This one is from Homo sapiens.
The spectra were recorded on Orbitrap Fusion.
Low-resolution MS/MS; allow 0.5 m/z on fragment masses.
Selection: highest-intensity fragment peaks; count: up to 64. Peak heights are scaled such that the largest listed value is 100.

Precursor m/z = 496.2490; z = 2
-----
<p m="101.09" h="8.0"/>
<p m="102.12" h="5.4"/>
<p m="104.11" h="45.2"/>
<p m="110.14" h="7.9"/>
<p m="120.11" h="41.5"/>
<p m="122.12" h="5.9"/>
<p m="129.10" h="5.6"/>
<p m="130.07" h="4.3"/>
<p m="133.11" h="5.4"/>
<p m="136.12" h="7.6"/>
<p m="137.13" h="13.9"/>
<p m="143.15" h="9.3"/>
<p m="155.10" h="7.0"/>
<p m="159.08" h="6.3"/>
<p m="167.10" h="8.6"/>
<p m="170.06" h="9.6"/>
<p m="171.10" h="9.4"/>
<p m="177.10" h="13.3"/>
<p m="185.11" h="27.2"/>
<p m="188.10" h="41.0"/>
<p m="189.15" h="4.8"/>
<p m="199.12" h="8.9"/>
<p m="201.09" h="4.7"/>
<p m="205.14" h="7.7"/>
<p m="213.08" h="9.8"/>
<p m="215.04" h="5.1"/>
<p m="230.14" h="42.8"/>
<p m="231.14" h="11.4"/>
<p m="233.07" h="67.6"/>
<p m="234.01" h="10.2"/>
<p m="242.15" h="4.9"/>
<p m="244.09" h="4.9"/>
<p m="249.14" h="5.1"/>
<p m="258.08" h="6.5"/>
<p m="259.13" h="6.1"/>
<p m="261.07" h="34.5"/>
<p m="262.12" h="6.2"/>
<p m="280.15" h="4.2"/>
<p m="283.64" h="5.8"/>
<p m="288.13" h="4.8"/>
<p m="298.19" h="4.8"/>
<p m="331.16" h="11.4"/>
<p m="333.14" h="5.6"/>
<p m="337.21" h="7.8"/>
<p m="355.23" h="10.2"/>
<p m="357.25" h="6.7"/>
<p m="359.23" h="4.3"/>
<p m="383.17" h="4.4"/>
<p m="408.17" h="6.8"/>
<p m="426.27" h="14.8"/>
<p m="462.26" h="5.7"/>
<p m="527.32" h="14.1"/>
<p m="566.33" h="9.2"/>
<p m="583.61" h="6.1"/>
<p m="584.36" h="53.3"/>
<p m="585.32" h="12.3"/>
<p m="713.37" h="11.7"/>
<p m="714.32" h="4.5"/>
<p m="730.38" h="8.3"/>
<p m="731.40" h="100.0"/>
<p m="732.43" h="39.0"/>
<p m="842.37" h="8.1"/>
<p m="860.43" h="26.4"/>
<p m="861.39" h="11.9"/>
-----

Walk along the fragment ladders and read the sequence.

The precursor ion (m/z 496.2490, charge 2+) has a neutral mass of 990.483 Da.

y series, C-terminal residue first, counted from water plus a proton (19.018):
y 185.11: +166.09 = unidentified residues
y 298.19: +113.08 = L/I
y 355.23: +57.04 = G
y 426.27: +71.04 = A
y 527.32: +101.05 = T
y 584.36: +57.04 = G
y 731.40: +147.04 = F
y 860.43: +129.03 = E
From the last y ion to the intact peptide (MH+): 131.06 = M

The b series goes from the N-terminus, and its starting value is a proton (1.007):
b2 261.07: +260.06 = a gap consistent with E + M, or F + L/I, or L/I + M(+15.99), or P + Y
b3 408.17: +147.10 = F

That gives MEFGTAGL[166.09]; these steps do not settle the rest. Mass does not tell L from I, so L stands for either.

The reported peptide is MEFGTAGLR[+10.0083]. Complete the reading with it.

R[+10.0083] accounts for the 166.09 gap (calc. 166.109).
The peptide's calculated mass is 990.483 Da.

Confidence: 0.99
Explained peaks:
  120.11 immonium F
  167.10 y1-H2O
  185.11 y1
  233.07 a2
  261.07 b2
  280.15 y2-H2O
  298.19 y2
  337.21 y3-H2O
  355.23 y3
  408.17 b3
  426.27 y4
  527.32 y5
  566.33 y6-H2O or b5
  584.36 y6
  585.32 y6 13C
  713.37 y7-H2O
  731.40 y7
  732.43 y7 13C
  842.37 y8-H2O
  860.43 y8
  861.39 y8 13C